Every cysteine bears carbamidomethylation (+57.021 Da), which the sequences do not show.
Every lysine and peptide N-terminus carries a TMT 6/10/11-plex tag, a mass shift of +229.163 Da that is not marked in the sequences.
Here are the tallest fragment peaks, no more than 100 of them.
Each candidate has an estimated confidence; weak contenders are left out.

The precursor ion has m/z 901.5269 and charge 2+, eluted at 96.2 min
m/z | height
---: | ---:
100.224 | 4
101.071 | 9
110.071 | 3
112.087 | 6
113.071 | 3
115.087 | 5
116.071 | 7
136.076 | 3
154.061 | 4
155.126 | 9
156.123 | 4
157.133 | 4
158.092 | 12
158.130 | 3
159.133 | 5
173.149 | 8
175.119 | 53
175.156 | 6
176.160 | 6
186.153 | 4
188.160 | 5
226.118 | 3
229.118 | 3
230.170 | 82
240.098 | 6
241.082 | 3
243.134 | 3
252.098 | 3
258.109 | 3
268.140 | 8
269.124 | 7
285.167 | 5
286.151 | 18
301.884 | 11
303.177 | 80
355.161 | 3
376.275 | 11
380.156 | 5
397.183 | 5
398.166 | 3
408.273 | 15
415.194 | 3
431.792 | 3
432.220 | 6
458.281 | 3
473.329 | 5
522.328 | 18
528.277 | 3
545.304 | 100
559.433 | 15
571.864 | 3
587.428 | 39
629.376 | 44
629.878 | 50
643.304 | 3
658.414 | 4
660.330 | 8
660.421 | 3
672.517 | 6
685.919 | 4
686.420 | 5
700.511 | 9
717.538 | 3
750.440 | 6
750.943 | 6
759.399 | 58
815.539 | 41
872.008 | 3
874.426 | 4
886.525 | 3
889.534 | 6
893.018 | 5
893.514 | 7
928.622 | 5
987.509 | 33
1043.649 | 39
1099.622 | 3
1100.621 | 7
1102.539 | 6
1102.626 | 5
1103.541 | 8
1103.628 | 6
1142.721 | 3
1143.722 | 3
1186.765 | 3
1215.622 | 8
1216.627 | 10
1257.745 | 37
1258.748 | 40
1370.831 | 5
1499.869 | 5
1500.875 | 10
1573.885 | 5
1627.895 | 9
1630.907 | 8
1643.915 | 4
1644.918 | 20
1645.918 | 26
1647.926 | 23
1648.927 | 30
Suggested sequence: KIDLDVDIEQR
Estimated probability: 99%
Other possibilities: none
Modified residues: only the fixed ones; Formula: C73[13C]8H138N18[15N]2O25; Error: +2.3 ppm; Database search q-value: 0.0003; Order not shown by the fragments: none
Explained peaks: 175.119 = y1 | 303.177 = y2 | 432.220 = y3 | 545.304 = y4 | 660.330 = y5 | 759.399 = y6 | 874.426 = y7 | 987.509 = y8 | 1102.539 = y9 | 1215.622 = y10 | 587.428 = b1 | 700.511 = b2 | 815.539 = b3 | 928.622 = b4 | 1043.649 = b5 | 522.328 = b5(2+) | 1142.721 = b6 | 571.864 = b6(2+) | 1257.745 = b7 | 629.376 = b7(2+) | 1370.831 = b8 | 685.919 = b8(2+) | 1499.869 = b9 | 750.440 = b9(2+) | 158.092 = y1-NH3 | 285.167 = y2-H2O | 286.151 = y2-NH3 | 415.194 = y3-NH3 | 528.277 = y4-NH3 | 643.304 = y5-NH3 | 559.433 = a1 | 672.517 = a2 | 893.018 = p-NH3(2+) | 229.118 = int(ID) | 240.098 = int(EQ-H2O) | 243.134 = int(IE) | 258.109 = int(EQ) | 101.071 = Imm-Q | 112.087 = Imm-R-NH3 | 230.170 = tag ion | 629.878 = b7(2+) iso1 | 686.420 = b8(2+) iso1 | 750.943 = b9(2+) iso1 | 893.514 = p-NH3(2+) iso1 | 1103.541 = y9 iso1 | 1143.722 = b6 iso1 | 1216.627 = y10 iso1 | 1258.748 = b7 iso1

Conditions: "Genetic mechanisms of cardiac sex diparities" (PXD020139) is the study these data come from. The sample originates from Mus musculus. Recorded for this sample: material: heart; mixed conditions: sexes and strains or genotypes in one TMT set; fraction: 3. Enzyme: trypsin. The mass spectrometer used was Q Exactive HF, with HCD as the fragmentation method.